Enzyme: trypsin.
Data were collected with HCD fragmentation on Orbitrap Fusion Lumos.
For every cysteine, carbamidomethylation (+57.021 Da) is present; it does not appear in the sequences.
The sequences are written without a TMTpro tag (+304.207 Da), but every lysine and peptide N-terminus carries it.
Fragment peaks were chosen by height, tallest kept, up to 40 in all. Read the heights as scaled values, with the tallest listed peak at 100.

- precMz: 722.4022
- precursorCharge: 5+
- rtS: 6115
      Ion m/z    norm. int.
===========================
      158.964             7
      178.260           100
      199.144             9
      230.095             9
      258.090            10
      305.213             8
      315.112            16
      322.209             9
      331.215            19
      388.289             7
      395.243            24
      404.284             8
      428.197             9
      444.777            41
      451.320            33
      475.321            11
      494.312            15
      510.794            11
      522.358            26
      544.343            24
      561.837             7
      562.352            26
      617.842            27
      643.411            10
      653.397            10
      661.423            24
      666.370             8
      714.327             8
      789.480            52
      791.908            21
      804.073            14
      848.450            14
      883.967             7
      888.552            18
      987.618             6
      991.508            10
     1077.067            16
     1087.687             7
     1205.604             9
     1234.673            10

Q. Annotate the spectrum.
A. internal-VV 199.14 | internal-PC-CO 230.10 | internal-PC 258.09 | cleaved tag 305.21 | internal-PCG 315.11 | b1 404.28 | internal-IPCG 428.20 | y1 451.32 | b2 475.32 | y2 522.36 | b3-H2O 544.34 | y7^2 561.84 | b3 562.35 | b4-H2O 643.41 | y3 653.40 | b4 661.42 | b5 789.48 | y11^2 791.91 | y12^2 848.45 | y13^2 883.97 | b6 888.55 | b7 987.62 | y15^2 991.51

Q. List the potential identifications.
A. VASVQVVVIPCGITNALSEEDREALMAK
Reliability: 99%

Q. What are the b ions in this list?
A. b1, b2, b3, b4, b5, b6 and b7.